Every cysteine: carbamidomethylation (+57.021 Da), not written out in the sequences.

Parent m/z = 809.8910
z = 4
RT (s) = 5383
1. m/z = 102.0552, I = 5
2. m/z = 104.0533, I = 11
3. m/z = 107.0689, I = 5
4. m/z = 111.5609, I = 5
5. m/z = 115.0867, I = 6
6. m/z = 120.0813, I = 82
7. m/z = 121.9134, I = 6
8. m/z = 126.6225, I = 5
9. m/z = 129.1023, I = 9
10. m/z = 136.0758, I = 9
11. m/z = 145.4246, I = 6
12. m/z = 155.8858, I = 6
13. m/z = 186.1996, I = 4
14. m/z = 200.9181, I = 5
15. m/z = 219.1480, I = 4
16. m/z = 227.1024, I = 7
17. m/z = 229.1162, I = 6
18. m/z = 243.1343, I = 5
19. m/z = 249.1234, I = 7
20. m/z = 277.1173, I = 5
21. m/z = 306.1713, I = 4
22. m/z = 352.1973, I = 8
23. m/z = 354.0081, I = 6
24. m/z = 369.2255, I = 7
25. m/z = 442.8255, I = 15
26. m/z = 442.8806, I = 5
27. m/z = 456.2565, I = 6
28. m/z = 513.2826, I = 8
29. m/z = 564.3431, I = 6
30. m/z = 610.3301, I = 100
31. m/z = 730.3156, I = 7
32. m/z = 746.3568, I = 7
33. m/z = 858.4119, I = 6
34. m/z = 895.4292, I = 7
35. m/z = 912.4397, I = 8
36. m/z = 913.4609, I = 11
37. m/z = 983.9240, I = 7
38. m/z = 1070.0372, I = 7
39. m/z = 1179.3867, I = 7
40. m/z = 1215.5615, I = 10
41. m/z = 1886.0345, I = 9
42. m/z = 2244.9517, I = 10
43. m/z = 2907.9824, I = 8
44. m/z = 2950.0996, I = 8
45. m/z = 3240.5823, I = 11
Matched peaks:
y6 610.3301
immonium F 120.0813
immonium M 104.0533
b11 1215.5615
a2 129.1023
y9 912.4397
y5 513.2826
y3-NH3 352.1973
y9-NH3 895.4292
b13++ 746.3568
internal-FE-CO 249.1234
y3 369.2255
b7 730.3156
b8 858.4119
internal-DL 229.1162
y4 456.2565
immonium E 102.0552
internal-FE 277.1173
internal-LE 243.1343
Peptide candidates:
- VGLESEDKDELFEEMVDLFVSNTPGSPPR, 0.90
PTMs: none | Monoisotopic mass: 3235.5231 Da | Precursor mass error: +3.6 ppm | Matched intensity: 62% | Bonds covered: 9 of 28 | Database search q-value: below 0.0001 | Protein: PTS sugar transporter subunit IIA (fruA, A0A0B7GQS5) | Position in protein: 14-42 | Measured neutral mass: 3235.535 Da

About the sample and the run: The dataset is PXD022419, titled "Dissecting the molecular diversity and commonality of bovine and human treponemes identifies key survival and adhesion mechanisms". Recorded for this sample: material: cell pellet. Proteins were cut into peptides with trypsin. MS used: Q Exactive.